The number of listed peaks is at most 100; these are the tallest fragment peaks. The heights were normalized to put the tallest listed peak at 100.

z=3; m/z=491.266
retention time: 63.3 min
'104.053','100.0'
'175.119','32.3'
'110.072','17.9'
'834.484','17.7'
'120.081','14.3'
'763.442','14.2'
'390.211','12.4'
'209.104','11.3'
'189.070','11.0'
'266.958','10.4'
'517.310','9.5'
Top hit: MGAGIAHAFLLAGSR
Confidence: 90%
Chemical formula: C65H106N20O17S; Explained intensity: 92%; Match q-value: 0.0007; Residues whose order the peaks leave open: M1-G2, A3-H7, F9-L11, A12-S14
Annotation: 104.053 is imm(M), 110.072 is imm(H), 120.081 is imm(F), 175.119 is y1, 189.070 is b2, 209.104 is internal AH, 390.211 is y4, 763.442 is y7, 834.484 is y8

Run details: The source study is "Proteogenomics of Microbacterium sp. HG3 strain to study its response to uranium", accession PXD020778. The material is from Microbacterium sp. Experimental condition: strain: HG3. Proteolytic enzyme: trypsin. MS/MS acquired on Q Exactive HF.